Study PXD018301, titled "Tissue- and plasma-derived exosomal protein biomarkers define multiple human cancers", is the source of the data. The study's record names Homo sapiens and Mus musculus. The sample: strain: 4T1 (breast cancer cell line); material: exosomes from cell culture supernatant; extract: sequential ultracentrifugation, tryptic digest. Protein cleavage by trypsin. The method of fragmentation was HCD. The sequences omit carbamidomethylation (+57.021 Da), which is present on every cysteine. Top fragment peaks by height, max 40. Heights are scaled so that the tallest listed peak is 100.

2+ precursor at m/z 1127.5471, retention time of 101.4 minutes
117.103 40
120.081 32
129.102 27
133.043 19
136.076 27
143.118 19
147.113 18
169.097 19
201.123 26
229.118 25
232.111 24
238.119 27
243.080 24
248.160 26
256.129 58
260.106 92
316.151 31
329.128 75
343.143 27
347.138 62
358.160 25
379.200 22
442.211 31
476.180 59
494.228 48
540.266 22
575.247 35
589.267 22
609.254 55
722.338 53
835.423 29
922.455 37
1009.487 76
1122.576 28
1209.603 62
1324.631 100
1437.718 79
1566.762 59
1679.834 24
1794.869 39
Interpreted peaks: 129.102 y1-H2O, 133.043 imm(C(cam)), 147.113 y1, 201.123 internal SI, 229.118 internal ID, 232.111 a2, 248.160 y2, 260.106 b2, 316.151 internal SID, 329.128 b3-H2O, 347.138 b3, 358.160 internal DLE, 379.200 y3, 442.211 b4-H2O, 476.180 internal CSID, 494.228 y4, 575.247 b5, 609.254 y5, 722.338 y6, 835.423 y7, 922.455 y8, 1009.487 y9, 1122.576 y10, 1209.603 y11, 1324.631 y12, 1437.718 y13, 1566.762 y14, 1679.834 y15, 1794.869 y16
Match: VCSIDLEIDSLSSLLDDMTK
Match probability: 0.99
PTMs: only the fixed ones; Theoretical neutral mass: 2253.0756 Da; Intensity explained: 80%; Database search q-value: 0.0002; Protein: Zyxin (Zyx, Q62523); Location: 142-161; Precursor neutral mass: 2253.080 Da